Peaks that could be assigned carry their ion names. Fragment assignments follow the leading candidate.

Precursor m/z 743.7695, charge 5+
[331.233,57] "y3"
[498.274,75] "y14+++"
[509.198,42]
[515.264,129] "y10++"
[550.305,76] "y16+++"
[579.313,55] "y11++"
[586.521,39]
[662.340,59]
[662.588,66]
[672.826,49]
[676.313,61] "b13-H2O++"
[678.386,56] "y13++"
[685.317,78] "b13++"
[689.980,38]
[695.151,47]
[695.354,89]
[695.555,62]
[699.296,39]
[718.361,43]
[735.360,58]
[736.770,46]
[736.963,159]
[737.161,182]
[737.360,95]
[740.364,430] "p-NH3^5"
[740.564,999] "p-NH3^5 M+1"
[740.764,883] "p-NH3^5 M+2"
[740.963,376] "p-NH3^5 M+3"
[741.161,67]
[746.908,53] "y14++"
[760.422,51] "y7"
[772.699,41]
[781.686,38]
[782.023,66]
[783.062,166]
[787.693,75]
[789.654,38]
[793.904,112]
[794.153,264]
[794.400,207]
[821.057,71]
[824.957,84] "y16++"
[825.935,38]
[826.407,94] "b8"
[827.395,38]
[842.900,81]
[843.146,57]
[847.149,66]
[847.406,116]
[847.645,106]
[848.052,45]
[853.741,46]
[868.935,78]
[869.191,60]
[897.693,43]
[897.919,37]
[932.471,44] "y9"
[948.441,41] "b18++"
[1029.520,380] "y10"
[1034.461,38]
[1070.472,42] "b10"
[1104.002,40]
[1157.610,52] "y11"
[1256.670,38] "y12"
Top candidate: EDGNKPGKEDGNKPGKEDGNGVHVVKPGDTVNDIAK (fairly confident)
PTMs: none
Elemental formula: C155H252N48O58
Calculated mass: 3713.8245 Da
Share of listed intensity explained: 57%
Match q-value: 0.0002
Taxon: Staphylococcus aureus
Measured neutral mass: 3713.811 Da

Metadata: Organism: Mus musculus. Conditions of this sample: strain: NRAS-mutated mouse melanoma cells; material: cultured melanoma cells; medium: HAM F-12 with 10% fetal bovine serum; extract: anti-ARAF immunoprecipitation, on-bead tryptic digest. The proteins had been digested by trypsin. Acquisition: HCD on Q Exactive HF-X.